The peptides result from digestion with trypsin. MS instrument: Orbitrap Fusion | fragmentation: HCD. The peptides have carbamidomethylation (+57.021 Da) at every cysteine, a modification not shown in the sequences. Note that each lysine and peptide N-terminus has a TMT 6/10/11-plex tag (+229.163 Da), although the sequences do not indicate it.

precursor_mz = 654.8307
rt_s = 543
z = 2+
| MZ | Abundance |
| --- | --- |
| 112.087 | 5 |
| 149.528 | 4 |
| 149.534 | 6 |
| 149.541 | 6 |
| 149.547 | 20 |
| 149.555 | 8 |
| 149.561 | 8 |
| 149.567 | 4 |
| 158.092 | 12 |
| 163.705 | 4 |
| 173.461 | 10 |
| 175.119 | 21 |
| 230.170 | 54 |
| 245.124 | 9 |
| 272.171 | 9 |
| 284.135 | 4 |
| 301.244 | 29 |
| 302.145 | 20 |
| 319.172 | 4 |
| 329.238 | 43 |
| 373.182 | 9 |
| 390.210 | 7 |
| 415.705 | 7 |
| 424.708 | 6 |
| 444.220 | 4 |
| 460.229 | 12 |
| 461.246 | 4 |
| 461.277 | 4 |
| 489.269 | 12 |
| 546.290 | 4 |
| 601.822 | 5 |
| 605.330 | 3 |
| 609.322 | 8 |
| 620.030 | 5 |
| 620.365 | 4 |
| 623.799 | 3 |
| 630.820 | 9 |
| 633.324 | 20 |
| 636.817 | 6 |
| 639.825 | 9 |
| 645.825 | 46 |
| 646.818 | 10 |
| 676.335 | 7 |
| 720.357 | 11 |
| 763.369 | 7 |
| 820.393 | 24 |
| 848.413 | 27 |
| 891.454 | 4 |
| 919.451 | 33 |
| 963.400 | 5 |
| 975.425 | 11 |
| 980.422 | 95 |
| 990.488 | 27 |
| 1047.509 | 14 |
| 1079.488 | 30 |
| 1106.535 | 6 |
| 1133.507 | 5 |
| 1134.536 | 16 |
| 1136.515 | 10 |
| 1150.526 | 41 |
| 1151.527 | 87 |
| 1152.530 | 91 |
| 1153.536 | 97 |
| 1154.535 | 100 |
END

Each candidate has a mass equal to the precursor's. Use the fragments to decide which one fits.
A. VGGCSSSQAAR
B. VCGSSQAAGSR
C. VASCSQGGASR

B = VCGSSQAAGSR.

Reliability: almost certain
What each peak is: 175.119: y1, 319.172: y3, 390.210: y4, 461.246: y5, 676.335: y7, 763.369: y8, 820.393: y9, 980.422: y10, 329.238: b1, 489.269: b2, 546.290: b3, 633.324: b4, 720.357: b5, 848.413: b6, 919.451: b7, 990.488: b8, 1047.509: b9, 1134.536: b10, 158.092: y1-NH3, 245.124: y2-NH3, 302.145: y3-NH3, 373.182: y4-NH3, 444.220: y5-NH3, 963.400: y10-NH3, 301.244: a1, 461.277: a2, 605.330: a4, 891.454: a7, 645.825: precursor-H2O^2, 112.087: imm. R-NH3, 230.170: cleaved tag